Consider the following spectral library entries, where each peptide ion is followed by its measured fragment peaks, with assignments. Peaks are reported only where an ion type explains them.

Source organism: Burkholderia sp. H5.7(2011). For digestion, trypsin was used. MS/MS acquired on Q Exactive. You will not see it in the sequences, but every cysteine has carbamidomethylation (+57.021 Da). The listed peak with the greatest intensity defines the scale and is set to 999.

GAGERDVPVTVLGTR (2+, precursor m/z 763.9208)
112.087,43 [imm. R-NH3]
158.093,51 [a3]
175.119,533 [y1]
187.072,100 [int GE]
259.142,47 [y2-NH3]
316.162,128 [y3-NH3]
333.189,109 [y3]
429.245,116 [y4-NH3]
446.275,109 [y4]
471.235,140 [b5]
482.751,106 [b10-H2O++]
491.752,63 [b10++]
532.279,60 [b11-H2O++]
569.233,129 [b6-NH3]
586.259,413 [b6]
606.858,366 [y11++]
646.385,47 [y6]
657.330,43 [a7]
668.301,109 [b7-NH3]
685.330,181 [b7]
754.912,336 [parent-H2O++]
755.412,566 [parent-NH3++]
842.510,999 [y8]
881.442,112 [b9]
941.576,438 [y9]
964.494,48 [b10-H2O]
982.497,146 [b10]
1038.593,111 [y10-H2O]
1053.568,131 [a11]
1056.616,237 [y10]
1081.568,171 [b11]
1194.649,156 [b12]
1195.659,174 [b12 isotope]
1324.738,44 [y12-NH3]
Confidence: firm

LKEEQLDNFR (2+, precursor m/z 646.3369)
120.081,30 [imm. F]
175.119,141 [y1]
225.160,24 [b2-NH3]
242.187,249 [b2]
322.188,68 [y2]
353.219,26 [b3-H2O]
371.228,159 [b3]
436.232,254 [y3]
500.268,24 [b4]
551.255,160 [y4]
581.282,29 [y9-NH3++]
589.794,390 [y9++]
628.328,31 [b5]
637.827,29 [parent-NH3++]
664.339,197 [y5]
774.398,35 [y6-H2O]
775.377,26 [y6-NH3]
792.400,236 [y6]
921.444,385 [y7]
1032.471,117 [y8-H2O]
1050.486,999 [y8]
Confidence: firm

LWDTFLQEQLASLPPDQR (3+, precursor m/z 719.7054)
159.077,47 [int AS]
159.091,44 [imm. W]
175.119,112 [y1]
185.128,38 [int LA]
217.083,26 [int DT]
240.096,43 [int QE-H2O]
242.149,83 [int LQ]
244.092,32 [int DQ]
258.107,104 [int QE]
272.175,56 [a2]
286.151,28 [y2-NH3]
300.168,115 [b2]
303.176,447 [y2]
306.657,230 [y5++]
371.189,39 [int LQE]
386.165,41 [int QEQ]
418.202,38 [y3]
477.232,35 [int DTFL]
499.247,35 [int LQEQ]
515.258,137 [y4]
516.252,95 [b4]
594.294,34 [y5-H2O]
595.281,44 [y5-NH3]
612.308,999 [y5]
663.308,51 [b5]
725.389,92 [y6]
758.384,37 [b6-H2O]
776.396,38 [b6]
812.427,236 [y7]
883.452,152 [y8]
904.453,41 [b7]
996.540,38 [y9]
1033.495,36 [b8]
Confidence: firm